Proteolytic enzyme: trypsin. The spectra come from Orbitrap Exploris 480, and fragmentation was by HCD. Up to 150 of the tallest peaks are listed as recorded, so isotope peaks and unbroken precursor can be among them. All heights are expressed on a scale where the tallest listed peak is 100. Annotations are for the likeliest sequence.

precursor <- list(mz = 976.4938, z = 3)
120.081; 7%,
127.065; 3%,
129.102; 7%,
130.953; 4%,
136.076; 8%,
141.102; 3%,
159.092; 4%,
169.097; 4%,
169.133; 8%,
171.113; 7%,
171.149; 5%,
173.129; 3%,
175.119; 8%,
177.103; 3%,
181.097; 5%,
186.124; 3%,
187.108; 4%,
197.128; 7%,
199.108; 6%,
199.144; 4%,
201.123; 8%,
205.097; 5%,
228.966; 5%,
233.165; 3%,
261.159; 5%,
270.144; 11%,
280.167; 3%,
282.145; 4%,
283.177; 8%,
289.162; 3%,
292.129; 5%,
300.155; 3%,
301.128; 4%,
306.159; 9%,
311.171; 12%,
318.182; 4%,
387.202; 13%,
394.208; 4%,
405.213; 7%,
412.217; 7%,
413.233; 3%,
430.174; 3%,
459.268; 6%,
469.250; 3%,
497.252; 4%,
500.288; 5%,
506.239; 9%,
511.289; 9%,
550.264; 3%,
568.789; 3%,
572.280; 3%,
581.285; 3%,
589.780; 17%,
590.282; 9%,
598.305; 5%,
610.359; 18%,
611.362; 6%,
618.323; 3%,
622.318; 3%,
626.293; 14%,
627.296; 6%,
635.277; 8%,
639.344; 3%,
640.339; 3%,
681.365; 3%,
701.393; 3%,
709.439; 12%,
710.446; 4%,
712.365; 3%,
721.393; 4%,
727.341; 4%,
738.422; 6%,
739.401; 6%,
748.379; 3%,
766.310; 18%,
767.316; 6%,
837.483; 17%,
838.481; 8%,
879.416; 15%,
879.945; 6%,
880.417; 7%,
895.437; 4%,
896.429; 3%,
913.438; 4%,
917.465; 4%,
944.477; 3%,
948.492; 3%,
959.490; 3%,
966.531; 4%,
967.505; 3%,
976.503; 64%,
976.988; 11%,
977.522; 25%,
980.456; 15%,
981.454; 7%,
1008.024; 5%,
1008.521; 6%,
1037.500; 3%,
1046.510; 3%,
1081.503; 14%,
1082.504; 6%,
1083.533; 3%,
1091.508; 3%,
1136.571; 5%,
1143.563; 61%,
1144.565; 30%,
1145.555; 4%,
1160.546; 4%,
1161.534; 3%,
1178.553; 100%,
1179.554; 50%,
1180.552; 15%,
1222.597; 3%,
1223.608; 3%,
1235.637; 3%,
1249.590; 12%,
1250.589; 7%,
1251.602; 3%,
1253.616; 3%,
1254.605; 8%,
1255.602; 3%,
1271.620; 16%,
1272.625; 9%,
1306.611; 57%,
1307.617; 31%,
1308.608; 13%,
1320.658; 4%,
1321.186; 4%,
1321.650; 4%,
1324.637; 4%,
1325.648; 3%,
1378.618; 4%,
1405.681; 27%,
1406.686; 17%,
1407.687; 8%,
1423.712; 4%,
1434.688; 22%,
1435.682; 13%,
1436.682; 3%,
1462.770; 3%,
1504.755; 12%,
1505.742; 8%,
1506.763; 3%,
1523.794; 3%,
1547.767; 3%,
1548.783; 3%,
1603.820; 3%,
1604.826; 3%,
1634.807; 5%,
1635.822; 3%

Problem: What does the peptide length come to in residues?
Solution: 27 residues long.

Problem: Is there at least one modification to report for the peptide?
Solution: No.

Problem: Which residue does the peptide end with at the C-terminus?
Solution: Residue: arginine (R).

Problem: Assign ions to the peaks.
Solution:
- y1, 175.119
- y2, 306.159
- y4, 506.239
- y5, 635.277
- y7, 879.416
- y8, 980.456
- y9, 1081.503
- y10, 1178.553
- y10(2+), 589.780
- y11, 1249.590
- y12, 1306.611
- y13, 1405.681
- y14, 1504.755
- y15, 1603.820
- y18(2+), 959.490
- y19(2+), 1008.024
- y22(2+), 1222.597
- y24(2+), 1320.658
- b2, 187.108
- b8, 913.438
- b11(2+), 598.305
- b12, 1324.637
- b13, 1423.712
- b13(2+), 712.365
- y10-H2O, 1160.546
- y10-NH3, 1161.534
- b2-H2O, 169.097
- b3-H2O, 270.144
- b6-NH3, 581.285
- b8-H2O, 895.437
- PV-CO internal, 169.133
- TP-CO internal, 171.113
- VV-CO internal, 171.149
- TP-H2O internal, 181.097
- GK internal, 186.124
- PV internal, 197.128
- TP internal, 199.108
- VV internal, 199.144
- PTT-H2O internal, 282.145
- PGK internal, 283.177
- PTT internal, 300.155
- NW internal, 301.128
- PVN internal, 311.171
- TPVN internal, 412.217
- NWE internal, 430.174
- PVNW internal, 497.252
- PGKEV internal, 511.289
- PGKEVV internal, 610.359
- PVNWE internal, 626.293
- imm(W), 159.092
- y10(2+)+i, 590.282
- PGKEVV internal+i, 611.362
- PVNWE internal+i, 627.296
- y7+i, 880.417
- y8+i, 981.454
- y19(2+)+i, 1008.521
- y9+i, 1082.504
- y10+i, 1179.554
- y10+2i, 1180.552
- y11+i, 1250.589
- y11+2i, 1251.602
- y12+i, 1307.617
- b12+i, 1325.648
- y13+i, 1406.686
- y13+2i, 1407.687
- y15+i, 1604.826

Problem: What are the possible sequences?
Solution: VSTPVNWEPGKEVVVGAPTTLMEAEMR
ID confidence: almost certain

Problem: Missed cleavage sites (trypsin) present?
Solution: Missed sites: 1, after K11.

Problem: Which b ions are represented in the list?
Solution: b2, b8, b11, b12 and b13.

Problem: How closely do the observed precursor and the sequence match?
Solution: The error is +0.9 ppm, given a calculated m/z of 976.4929.

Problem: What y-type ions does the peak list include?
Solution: y1, y2, y4, y5, y7, y8, y9, y10, y11, y12, y13, y14, y15, y18, y19, y22 and y24.